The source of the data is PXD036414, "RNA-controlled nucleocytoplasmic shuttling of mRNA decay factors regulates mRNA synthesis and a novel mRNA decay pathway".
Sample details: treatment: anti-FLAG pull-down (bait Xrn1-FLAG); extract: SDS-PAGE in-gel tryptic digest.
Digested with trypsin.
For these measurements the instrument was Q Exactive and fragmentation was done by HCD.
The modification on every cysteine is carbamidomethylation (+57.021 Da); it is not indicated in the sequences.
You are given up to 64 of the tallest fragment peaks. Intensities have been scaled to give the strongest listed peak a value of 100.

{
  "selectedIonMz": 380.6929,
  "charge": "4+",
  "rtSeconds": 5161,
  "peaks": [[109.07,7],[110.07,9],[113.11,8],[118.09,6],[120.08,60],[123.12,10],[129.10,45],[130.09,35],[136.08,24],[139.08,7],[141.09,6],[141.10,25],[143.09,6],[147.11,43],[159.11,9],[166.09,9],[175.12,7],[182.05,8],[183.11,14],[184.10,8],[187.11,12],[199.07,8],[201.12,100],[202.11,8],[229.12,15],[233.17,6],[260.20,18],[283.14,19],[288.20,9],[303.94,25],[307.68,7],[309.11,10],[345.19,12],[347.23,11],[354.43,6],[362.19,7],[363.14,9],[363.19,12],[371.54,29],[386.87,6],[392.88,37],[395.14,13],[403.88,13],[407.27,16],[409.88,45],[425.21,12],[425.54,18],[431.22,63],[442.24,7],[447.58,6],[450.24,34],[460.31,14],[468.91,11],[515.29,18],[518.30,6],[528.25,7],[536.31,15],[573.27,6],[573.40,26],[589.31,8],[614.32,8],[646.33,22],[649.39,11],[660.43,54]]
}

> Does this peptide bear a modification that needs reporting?
Yes. To report: oxidation on M4.

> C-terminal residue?
Lysine, symbol K.

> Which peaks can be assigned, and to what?
147.11 -> y1 | 260.20 -> y2 | 407.27 -> y3 | 536.31 -> y4 | 649.39 -> y5 | 515.29 -> y8^2 | 392.88 -> y9^3 | 646.33 -> y10^2 | 431.22 -> y10^3 | 468.91 -> y11^3 | 229.12 -> b2 | 129.10 -> y1-H2O | 130.09 -> y1-NH3 | 518.30 -> y4-H2O | 442.24 -> y7-H2O^2 | 614.32 -> y10-CH4SO^2 | 201.12 -> a2 | 110.07 -> Imm-H | 120.08 -> Imm-F

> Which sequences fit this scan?
1. DLDM[Oxidation]KDHLEFLK, 99%

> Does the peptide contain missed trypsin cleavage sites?
1 found, after K5.

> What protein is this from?
5'-3' exoribonuclease 1 (XRN1, P22147), residues 423 to 434.

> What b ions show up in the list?
b2.